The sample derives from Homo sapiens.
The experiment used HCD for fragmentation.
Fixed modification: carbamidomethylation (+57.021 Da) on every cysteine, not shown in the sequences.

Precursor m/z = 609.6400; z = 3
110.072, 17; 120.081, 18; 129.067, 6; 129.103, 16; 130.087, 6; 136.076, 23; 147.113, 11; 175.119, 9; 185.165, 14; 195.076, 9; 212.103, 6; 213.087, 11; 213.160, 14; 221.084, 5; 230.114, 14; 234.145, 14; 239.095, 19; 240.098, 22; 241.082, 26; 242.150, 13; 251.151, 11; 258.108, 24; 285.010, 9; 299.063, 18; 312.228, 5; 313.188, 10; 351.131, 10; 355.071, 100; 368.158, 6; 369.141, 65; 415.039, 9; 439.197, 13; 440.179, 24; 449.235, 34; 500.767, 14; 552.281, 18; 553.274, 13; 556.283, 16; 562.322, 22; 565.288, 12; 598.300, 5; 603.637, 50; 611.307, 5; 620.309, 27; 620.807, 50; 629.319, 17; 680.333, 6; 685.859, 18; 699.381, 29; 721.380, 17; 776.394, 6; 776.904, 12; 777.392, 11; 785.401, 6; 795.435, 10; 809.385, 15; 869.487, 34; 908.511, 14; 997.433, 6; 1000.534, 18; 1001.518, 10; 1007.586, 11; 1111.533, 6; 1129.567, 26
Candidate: QEQALQEMGLHLSQSK - confident
Bonds covered: 12 of 15; Protein: RUN and FYVE domain-containing protein 1 (RUFY1, Q96T51); Taxon: Homo sapiens; Neutral mass: 1825.898 Da; Stretches of unproven order: Q1-E2, G9-L10, S13-Q14
Fragment matches:
147.113 → y1 +K
234.145 → y2 +S
449.235 → y4 +SQ
562.322 → y5 +L
699.381 → y6 +H
869.487 → y8 +GL
1000.534 → y9 +M
500.767 → y9^2
1129.567 → y10 +E
565.288 → y10^2
629.319 → y11^2 +Q
685.859 → y12^2 +L
721.380 → y13^2 +A
785.401 → y14^2 +Q
258.108 → b2 +QE
129.103 → y1-H2O
130.087 → y1-NH3
795.435 → y7-NH3
556.283 → y10-H2O^2
620.309 → y11-H2O^2
620.807 → y11-NH3^2
776.394 → y14-H2O^2
776.904 → y14-NH3^2
240.098 → b2-H2O
241.082 → b2-NH3
368.158 → b3-H2O
369.141 → b3-NH3
439.197 → b4-H2O
440.179 → b4-NH3
552.281 → b5-H2O
680.333 → b6-H2O
809.385 → b7-H2O
997.433 → b9-H2O
230.114 → a2
603.637 → p-H2O^3
242.150 → LQ internal
251.151 → LH internal
313.188 → QAL internal
110.072 → imm(H)